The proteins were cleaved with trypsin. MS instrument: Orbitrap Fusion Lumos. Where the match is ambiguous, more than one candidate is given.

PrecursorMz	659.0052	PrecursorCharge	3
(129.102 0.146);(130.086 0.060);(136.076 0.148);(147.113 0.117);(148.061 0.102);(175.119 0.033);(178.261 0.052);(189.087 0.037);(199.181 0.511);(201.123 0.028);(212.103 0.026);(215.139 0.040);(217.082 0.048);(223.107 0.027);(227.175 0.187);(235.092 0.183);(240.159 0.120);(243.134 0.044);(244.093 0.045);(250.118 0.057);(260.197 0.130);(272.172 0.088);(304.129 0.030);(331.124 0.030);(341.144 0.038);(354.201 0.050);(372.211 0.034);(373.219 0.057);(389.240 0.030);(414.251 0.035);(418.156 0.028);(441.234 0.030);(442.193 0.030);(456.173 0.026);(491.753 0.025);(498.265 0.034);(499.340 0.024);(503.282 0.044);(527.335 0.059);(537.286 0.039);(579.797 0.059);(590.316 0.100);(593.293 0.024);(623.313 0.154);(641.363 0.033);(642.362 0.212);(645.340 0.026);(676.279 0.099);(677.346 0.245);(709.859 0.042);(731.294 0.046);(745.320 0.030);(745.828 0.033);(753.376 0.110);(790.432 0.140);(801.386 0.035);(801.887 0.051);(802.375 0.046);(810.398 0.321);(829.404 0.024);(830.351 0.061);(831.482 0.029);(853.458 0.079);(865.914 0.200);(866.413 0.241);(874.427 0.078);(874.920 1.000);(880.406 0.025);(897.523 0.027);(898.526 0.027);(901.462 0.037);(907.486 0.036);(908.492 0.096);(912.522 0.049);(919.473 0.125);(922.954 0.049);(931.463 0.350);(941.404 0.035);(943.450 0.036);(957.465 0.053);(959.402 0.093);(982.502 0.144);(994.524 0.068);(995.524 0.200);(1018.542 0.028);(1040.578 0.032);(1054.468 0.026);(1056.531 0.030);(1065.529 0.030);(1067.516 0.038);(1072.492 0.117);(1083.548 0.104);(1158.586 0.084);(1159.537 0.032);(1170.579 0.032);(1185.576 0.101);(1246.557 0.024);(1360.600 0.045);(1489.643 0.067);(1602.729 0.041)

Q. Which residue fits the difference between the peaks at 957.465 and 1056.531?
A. Observed 99.066, residue mass 99.068, matched to valine (V).

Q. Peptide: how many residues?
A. Residue count: 17.

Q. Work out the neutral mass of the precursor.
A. From (m/z − 1.00728) × 3 we get 1973.994 Da.

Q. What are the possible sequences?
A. LLQ[Deamidated]NSERDVELSSNELK (highly likely, 95%)

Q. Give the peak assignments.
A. y1 (147.11), y2 (260.20), y3 (389.24), y4 (503.28), y5 (590.32), y6 (677.35), y7 (790.43), y8 (919.47), y9 (1018.54), y11++ (645.34), y12++ (709.86), y13++ (753.38), y14++ (810.40), y15++ (874.92), y16++ (931.46), b2 (227.18), b8 (957.47), b9 (1056.53), b10 (1185.58), b10++ (593.29), y1-H2O (129.10), y1-NH3 (130.09), y3-NH3 (372.21), y8-H2O (901.46), y14-H2O++ (801.39), y14-NH3++ (801.89), y15-H2O++ (865.91), y15-NH3++ (866.41), y16-NH3++ (922.95), a2 (199.18), int(SE-CO) (189.09), int(LS) (201.12), int(LQ[Deamidated]-CO) (215.14), int(SE) (217.08), int(LQ[Deamidated]) (243.13), int(Q[Deamidated]N) (244.09), int(Q[Deamidated]NS) (331.12), int(SSNE) (418.16)

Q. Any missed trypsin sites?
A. The number of missed sites is 1: after R7.